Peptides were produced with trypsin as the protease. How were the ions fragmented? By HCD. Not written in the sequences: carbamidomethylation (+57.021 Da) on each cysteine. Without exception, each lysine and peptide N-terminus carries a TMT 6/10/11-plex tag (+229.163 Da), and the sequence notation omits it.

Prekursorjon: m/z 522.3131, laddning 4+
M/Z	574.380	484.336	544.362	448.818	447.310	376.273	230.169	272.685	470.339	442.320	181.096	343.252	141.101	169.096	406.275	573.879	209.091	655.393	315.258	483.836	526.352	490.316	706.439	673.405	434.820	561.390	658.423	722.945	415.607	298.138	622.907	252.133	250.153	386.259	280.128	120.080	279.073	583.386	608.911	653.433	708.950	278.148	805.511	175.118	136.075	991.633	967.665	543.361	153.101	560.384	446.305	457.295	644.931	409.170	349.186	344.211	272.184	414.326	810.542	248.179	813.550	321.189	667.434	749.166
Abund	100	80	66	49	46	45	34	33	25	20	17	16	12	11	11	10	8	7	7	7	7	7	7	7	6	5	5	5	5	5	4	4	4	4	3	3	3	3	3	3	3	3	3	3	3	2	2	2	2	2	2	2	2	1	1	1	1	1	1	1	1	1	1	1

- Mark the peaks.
  m/z 141.101: AP-CO internal
m/z 169.096: AP internal
m/z 230.169: whole tag
m/z 272.685: y3++
m/z 279.073: PT(ph) internal
m/z 280.128: PAE-H2O internal
m/z 298.138: PAE internal
m/z 315.258: a1
m/z 343.252: b1
m/z 376.273: y1
m/z 414.326: a2
m/z 442.320: b2
m/z 447.310: y2
m/z 448.818: b4++
m/z 484.336: b5++
m/z 526.352: y3-H2O
m/z 544.362: y3
m/z 574.380: b7-H3PO4++
m/z 622.907: b8-H3PO4++
m/z 655.393: y4-H2O
m/z 658.423: b9-H3PO4++
m/z 673.405: y4
m/z 722.945: b10-H3PO4++
m/z 967.665: b5

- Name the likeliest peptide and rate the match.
  IVPKAPT(ph)PAEPAK (confident, 99%)

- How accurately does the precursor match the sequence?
  The theoretical m/z is 522.3125, which gives an error of +1.2 ppm.

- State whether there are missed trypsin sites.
  1, namely after K4.

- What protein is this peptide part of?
  Uncharacterized protein (CHLRE_12g498200v5, A8JGK2), residues 42 to 54.